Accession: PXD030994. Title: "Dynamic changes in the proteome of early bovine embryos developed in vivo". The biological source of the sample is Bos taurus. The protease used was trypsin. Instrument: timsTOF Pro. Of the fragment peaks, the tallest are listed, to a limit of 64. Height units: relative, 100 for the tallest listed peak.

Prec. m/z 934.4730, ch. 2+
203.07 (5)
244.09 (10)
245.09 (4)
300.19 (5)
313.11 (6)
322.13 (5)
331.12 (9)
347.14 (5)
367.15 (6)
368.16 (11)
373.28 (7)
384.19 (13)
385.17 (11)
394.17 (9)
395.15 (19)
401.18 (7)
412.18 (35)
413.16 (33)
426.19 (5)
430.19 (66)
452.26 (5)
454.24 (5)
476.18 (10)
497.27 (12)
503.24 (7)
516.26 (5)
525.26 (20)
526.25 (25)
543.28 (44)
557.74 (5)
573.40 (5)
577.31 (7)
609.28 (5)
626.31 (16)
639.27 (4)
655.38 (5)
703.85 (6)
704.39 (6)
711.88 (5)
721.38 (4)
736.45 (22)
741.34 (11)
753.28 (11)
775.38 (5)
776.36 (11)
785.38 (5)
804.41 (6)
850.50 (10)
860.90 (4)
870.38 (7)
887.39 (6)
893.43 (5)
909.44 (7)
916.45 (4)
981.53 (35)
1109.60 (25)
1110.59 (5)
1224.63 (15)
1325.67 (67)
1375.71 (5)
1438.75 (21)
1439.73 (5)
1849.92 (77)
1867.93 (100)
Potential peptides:
* QDSVITDQMNYSLLLK (99%)
Modifications: none; Formula: C81H134N20O28S; Monoisotopic mass: 1866.9397 Da; Share of listed intensity explained: 66%; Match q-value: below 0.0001; Protein match: Glutamate--cysteine ligase (GCLC, A0A3Q1MN33); Position in protein: 596-611; Observed mass: 1866.931 Da; Order not fixed by the main ion series: Q1-D2, S12-L13, L14-K16
Peak assignments:
* 244.09 = b2
* 300.19 = int(SVI)
* 313.11 = b3-H2O
* 331.12 = b3
* 373.28 = y3
* 412.18 = b4-H2O
* 413.16 = b4-NH3
* 430.19 = b4
* 476.18 = int(TDQM)
* 525.26 = b5-H2O
* 526.25 = b5-NH3
* 543.28 = b5
* 573.40 = y5
* 626.31 = b6-H2O
* 736.45 = y6
* 741.34 = b7-H2O
* 804.41 = y14-NH3²⁺
* 850.50 = y7
* 870.38 = b8-NH3
* 887.39 = b8
* 981.53 = y8
* 1109.60 = y9
* 1224.63 = y10
* 1325.67 = y11
* 1438.75 = y12
* 1867.93 = p